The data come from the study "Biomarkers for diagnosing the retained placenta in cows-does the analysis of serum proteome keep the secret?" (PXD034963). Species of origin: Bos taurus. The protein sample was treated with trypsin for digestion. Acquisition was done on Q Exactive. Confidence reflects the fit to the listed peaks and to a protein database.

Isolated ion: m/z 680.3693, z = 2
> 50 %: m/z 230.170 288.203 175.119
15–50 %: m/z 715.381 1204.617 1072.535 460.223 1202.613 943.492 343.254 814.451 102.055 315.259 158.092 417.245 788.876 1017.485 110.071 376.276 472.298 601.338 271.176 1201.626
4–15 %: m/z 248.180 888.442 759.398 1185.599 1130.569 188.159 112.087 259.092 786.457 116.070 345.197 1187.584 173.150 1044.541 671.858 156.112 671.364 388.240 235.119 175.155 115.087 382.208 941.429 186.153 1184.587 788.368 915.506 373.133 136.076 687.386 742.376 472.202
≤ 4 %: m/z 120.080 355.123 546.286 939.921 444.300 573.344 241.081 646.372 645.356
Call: (+229.16)-IEENVEELR
P(correct): 99%
Chemical formula: C55[13C]4H99N14[15N]O21; Error: -0.3 ppm; Bonds covered: 8 of 8; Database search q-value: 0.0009; Stretches of unproven order: none
Fragment assignments: cleaved tag 230.17, y2 288.20, y1 175.12, b4 715.38, b7 1072.54, b6 943.49, b1 343.25, b5 814.45, imm(E) 102.06, a1 315.26, y1-NH3 158.09, y3 417.25, y8 1017.49, b2 472.30, b3 601.34, y2-NH3 271.18, y7 888.44, y6 759.40, imm(R-NH3) 112.09, internal-EE 259.09, a5 786.46, a7 1044.54, p-NH3++ 671.86, p-H2O++ 671.36, internal-EEN 373.13, a4 687.39, y6-NH3 742.38, internal-EENV 472.20, internal-EEN-H2O 355.12, y4 546.29, a2 444.30, a3 573.34, internal-EE-H2O 241.08, y5 645.36